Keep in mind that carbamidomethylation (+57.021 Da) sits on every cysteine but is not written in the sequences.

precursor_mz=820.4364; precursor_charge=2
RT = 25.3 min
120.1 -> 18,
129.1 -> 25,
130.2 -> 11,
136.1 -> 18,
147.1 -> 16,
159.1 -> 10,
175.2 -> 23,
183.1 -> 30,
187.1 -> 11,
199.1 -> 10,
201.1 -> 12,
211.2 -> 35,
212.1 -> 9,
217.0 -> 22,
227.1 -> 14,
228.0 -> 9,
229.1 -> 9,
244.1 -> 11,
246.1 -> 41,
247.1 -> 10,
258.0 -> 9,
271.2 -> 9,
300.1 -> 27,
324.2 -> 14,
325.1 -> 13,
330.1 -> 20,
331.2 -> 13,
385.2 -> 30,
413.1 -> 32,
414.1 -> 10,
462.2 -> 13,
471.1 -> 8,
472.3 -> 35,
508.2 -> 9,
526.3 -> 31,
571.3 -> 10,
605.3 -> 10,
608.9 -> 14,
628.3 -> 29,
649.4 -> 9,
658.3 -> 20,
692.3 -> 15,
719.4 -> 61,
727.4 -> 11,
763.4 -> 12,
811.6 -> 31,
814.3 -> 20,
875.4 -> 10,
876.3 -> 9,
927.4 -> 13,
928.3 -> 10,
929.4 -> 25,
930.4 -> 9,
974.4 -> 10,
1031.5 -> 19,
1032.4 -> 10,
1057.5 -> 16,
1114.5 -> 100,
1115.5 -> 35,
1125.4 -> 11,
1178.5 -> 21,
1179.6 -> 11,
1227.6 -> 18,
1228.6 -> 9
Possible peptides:
* SDPLLGQDSVGVSPIR (secure)
Modified residues: none; Formula: C70H118N20O25; Calculated mass: 1638.8577 Da; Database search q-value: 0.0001; Neutral mass: 1638.858 Da
Peak assignments: y1 175.2 | y2-NH3 271.2 | b3 300.1 | y3 385.2 | b4 413.1 | b4 isotope 414.1 | y4 472.3 | b5-H2O 508.2 | b5 526.3 | y5 571.3 | y6 628.3 | y14++ 719.4 | y7 727.4 | p-H2O++ 811.6 | y8 814.3 | y9 929.4 | y9 isotope 930.4 | y10 1057.5 | y11 1114.5 | y11 isotope 1115.5 | y12 1227.6 | y12 isotope 1228.6

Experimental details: The study's record names Drosophila melanogaster and Homo sapiens. Nuclear extracts, anti-FLAG agarose immunoprecipitation, S-Trap digestion with trypsin; nanoLC-MS/MS on C18 PepMap column, Orbitrap Fusion, positive mode top-speed DDA with ion-trap CID MS/MS, label free. Conditions of this sample: strain: S2. enzyme=trypsin. MS/MS acquired on Orbitrap Fusion. Fragment masses are of low resolution, good to about 0.5 m/z.